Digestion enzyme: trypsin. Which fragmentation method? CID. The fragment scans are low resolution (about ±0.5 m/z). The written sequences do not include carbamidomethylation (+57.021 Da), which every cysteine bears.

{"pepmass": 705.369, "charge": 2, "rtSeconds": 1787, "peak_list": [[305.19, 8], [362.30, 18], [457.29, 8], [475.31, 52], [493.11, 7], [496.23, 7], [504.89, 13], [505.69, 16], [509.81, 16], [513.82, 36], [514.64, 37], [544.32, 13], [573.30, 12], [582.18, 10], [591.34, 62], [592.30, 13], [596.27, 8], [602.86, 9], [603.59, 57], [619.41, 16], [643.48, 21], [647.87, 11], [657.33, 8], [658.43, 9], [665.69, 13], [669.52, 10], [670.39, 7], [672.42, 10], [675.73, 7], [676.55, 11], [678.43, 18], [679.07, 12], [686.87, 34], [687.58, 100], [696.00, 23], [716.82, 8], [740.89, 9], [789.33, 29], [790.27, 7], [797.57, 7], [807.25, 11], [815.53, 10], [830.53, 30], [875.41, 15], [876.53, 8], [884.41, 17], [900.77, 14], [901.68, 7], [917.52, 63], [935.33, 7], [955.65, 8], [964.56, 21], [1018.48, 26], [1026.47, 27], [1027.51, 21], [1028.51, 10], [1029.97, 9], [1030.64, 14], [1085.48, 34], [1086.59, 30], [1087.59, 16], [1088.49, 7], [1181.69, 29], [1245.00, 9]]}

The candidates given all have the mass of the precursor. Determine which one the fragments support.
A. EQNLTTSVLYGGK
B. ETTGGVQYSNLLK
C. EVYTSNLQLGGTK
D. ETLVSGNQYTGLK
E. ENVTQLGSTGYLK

C

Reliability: near certain, 99%
Identified fragments: 917.52 [y9+] | 591.34 [y11++] | 603.59 [y6+] | 475.31 [y5+] | 830.53 [y8+] | 1181.69 [y11+] | 789.33 [b7-H2O+] | 1018.48 [y10+] | 362.30 [y4+] | 509.81 [y10++] | 1030.64 [b9-H2O+] | 305.19 [y3+] | 457.29 [y5-H2O+] | 790.27 [b7-H2O+ 13C]